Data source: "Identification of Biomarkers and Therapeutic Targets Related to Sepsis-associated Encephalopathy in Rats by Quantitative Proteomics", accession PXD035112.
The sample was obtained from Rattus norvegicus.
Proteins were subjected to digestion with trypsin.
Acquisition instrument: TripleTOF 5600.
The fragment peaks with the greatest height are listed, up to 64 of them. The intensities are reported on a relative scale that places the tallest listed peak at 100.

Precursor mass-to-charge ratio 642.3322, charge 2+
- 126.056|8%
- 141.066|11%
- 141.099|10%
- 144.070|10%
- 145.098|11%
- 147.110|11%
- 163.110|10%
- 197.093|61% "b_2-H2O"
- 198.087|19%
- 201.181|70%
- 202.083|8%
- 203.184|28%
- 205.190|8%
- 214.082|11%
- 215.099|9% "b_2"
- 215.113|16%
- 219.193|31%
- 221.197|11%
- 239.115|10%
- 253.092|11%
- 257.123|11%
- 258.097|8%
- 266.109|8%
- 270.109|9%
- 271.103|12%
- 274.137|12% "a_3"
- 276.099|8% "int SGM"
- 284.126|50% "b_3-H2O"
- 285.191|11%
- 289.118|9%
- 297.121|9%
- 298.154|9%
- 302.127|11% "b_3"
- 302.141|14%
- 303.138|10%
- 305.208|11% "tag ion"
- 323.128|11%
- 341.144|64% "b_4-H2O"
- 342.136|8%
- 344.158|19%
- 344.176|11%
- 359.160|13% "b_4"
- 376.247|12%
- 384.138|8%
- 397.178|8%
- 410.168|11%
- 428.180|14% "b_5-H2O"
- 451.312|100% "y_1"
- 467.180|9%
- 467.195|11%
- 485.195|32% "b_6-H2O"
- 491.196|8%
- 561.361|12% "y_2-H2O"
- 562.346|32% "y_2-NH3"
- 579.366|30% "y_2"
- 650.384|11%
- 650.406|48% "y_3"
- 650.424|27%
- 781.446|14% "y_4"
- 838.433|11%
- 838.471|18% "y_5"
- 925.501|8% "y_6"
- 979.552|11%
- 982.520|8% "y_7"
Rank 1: [Acetyl]-TASGSGMAQK[iTRAQ8plex] (99%)
Modifications: acetylation on the N-terminus and an iTRAQ 8-plex tag on K10
Elemental formula: C45[13C]7H90N15[15N]O19S
Precursor error: +0.3 ppm
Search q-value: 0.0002
Source protein: COP9 signalosome complex subunit 5 (Cops5, F7EUU4)
Neutral mass: 1282.650 Da